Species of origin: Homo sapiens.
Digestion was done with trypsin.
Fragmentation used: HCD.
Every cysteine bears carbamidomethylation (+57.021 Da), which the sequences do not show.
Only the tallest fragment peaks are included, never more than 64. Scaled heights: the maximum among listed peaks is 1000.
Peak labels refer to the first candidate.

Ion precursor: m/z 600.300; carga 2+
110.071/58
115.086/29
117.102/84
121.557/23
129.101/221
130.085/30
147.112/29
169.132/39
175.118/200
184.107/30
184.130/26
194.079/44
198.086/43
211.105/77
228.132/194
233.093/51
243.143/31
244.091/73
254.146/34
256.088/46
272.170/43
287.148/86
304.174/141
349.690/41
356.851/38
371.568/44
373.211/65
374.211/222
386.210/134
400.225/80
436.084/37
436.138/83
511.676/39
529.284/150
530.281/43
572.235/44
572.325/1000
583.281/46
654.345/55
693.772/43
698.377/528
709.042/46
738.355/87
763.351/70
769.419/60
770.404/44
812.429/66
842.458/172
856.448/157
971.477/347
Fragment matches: y1 +R (175.118), y2 +P (272.170), y3 +T (373.211), y6 +PVE (698.377), y6²⁺ (349.690), y7 +A (769.419), y8 +S (856.448), y9 +D (971.477), b2 +VQ (228.132), b2-NH3 (211.105)
Putative peptide: VQDSAPVETPR as its M+1 isotope 90%
PTMs: none
Molecular formula: C50H83N15O19
Monoisotopic mass: 1197.5990 Da
Explained intensity: 32%
Backbone bonds with an ion: 7 of 10
Species: Homo sapiens
Observed mass: 1198.585 Da (M+1 peak)
Residues whose order the peaks leave open: V1-Q2, P6-E8